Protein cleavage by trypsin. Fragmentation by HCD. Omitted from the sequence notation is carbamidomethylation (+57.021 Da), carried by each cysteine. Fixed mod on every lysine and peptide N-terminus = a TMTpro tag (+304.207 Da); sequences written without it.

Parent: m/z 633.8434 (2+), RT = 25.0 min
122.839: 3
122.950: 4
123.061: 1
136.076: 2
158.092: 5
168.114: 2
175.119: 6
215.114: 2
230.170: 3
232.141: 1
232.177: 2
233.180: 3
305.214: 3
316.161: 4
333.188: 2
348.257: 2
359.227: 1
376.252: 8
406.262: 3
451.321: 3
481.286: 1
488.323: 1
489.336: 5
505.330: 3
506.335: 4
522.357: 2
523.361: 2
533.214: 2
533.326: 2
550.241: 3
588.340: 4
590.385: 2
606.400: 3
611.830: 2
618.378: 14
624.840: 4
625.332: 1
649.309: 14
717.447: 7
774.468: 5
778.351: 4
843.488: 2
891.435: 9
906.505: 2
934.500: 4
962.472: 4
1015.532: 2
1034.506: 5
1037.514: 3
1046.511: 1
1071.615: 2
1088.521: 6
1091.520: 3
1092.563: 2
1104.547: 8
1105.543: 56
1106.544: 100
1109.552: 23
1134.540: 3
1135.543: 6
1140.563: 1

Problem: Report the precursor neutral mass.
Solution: 1265.672 Da = 2 × (m/z − 1.00728).

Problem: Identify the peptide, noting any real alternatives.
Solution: ALEVGCTGR (prob. 99%)

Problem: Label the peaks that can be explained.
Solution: 175.119 = y1 +R, 232.141 = y2 +G, 333.188 = y3 +T, 550.241 = y5 +GC, 649.309 = y6 +V, 778.351 = y7 +E, 891.435 = y8 +L, 376.252 = b1 +A, 489.336 = b2 +L, 618.378 = b3 +E, 717.447 = b4 +V, 774.468 = b5 +G, 934.500 = b6 +C, 1092.563 = b8 +TG, 158.092 = y1-NH3, 215.114 = y2-NH3, 316.161 = y3-NH3, 533.214 = y5-NH3, 348.257 = a1, 590.385 = a3, 906.505 = a6, 624.840 = precursor-H2O++, 625.332 = precursor-NH3++, 305.214 = cleaved tag

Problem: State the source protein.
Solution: Superkiller complex protein 2 (Skic2, Q6NZR5), residues 21 to 29 (shared; other genes: 1).

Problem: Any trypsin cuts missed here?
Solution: There are none.

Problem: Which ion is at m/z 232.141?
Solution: Identity of m/z 232.141: y2 - the last 2 residues (GR), charge 1+.